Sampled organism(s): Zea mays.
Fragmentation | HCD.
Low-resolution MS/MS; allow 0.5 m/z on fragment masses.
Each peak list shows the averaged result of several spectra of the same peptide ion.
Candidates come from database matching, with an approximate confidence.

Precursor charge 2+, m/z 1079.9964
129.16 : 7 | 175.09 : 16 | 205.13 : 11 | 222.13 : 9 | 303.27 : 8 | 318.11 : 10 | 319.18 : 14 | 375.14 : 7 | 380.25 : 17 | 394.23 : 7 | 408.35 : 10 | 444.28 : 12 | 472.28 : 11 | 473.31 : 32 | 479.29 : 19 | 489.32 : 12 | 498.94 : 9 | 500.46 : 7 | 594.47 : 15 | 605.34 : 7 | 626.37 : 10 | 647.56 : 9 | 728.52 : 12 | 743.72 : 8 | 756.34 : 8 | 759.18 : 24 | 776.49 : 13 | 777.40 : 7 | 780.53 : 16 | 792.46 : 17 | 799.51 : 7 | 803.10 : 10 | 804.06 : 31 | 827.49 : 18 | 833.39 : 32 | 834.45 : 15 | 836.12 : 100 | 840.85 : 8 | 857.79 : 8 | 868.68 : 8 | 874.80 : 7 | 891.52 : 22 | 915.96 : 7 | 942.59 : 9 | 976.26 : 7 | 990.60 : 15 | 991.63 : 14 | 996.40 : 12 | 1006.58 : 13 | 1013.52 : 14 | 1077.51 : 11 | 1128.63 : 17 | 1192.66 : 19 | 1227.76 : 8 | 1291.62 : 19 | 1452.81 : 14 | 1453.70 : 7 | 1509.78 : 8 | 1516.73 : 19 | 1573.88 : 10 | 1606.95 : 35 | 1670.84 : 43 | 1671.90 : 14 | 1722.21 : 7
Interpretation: AVM(ox)GNPGPGAVDADVGM(ox)DAVQR - secure, 99%
PTMs: oxidation on M3 and oxidation on M17; Elemental formula: C87H143N27O33S2; Share of listed intensity explained: 44%; Residues whose order the peaks leave open: A1-M3, P8-A10, G16-D18, A19-V20
Ions assigned:
* 175.09 = y1
* 303.27 = y2
* 473.31 = y4
* 792.46 = y7
* 891.52 = y8
* 1006.58 = y9
* 1077.51 = y10
* 1192.66 = y11
* 1291.62 = y12
* 1516.73 = y15
* 759.18 = y15++
* 1573.88 = y16
* 1670.84 = y17
* 836.12 = y17++
* 318.11 = b3
* 375.14 = b4
* 489.32 = b5
* 472.28 = b5-NH3
* 626.37 = b7-NH3
* 1671.90 = y17 M+1